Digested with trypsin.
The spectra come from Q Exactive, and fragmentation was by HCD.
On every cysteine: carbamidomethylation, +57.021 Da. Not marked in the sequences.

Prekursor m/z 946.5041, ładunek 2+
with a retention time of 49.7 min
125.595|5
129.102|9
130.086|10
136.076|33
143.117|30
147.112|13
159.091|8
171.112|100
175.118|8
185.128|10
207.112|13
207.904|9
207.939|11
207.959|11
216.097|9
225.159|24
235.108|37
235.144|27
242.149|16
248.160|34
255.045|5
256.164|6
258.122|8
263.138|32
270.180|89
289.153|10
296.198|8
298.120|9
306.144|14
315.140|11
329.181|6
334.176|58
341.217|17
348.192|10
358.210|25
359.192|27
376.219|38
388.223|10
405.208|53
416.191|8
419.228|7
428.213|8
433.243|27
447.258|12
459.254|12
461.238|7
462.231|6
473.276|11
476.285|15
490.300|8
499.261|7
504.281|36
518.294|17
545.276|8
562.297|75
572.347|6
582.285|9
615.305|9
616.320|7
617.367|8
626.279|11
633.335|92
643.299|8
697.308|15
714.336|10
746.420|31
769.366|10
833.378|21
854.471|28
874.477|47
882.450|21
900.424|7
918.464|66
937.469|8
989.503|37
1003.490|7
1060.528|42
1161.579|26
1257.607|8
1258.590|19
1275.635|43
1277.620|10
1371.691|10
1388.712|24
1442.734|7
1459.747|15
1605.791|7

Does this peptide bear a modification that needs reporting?
Nope.

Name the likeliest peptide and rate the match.
AVVYALNTADGAIAWQTK
Assignment confidence: 99%

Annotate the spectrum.
m/z 147.112: y1
m/z 248.160: y2
m/z 376.219: y3
m/z 562.297: y4
m/z 633.335: y5
m/z 746.420: y6
m/z 874.477: y8
m/z 989.503: y9
m/z 1060.528: y10
m/z 1161.579: y11
m/z 1275.635: y12
m/z 1388.712: y13
m/z 1459.747: y14
m/z 171.112: b2
m/z 270.180: b3
m/z 433.243: b4
m/z 504.281: b5
m/z 617.367: b6
m/z 129.102: y1-H2O
m/z 130.086: y1-NH3
m/z 358.210: y3-H2O
m/z 359.192: y3-NH3
m/z 545.276: y4-NH3
m/z 1257.607: y12-H2O
m/z 1258.590: y12-NH3
m/z 1371.691: y13-NH3
m/z 1442.734: y14-NH3
m/z 1605.791: y15-NH3
m/z 143.117: a2
m/z 476.285: a5
m/z 185.128: AL internal
m/z 207.112: YA-CO internal
m/z 216.097: NT internal
m/z 235.108: YA internal
m/z 235.144: VY-CO internal
m/z 242.149: GAI internal
m/z 256.164: AIA internal
m/z 258.122: AW internal
m/z 263.138: VY internal
m/z 329.181: LNT internal
m/z 334.176: VYA internal
m/z 348.192: YAL internal
m/z 416.191: WQT internal
m/z 447.258: VYAL internal
m/z 462.231: YALN internal
m/z 136.076: Imm-Y
m/z 159.091: Imm-W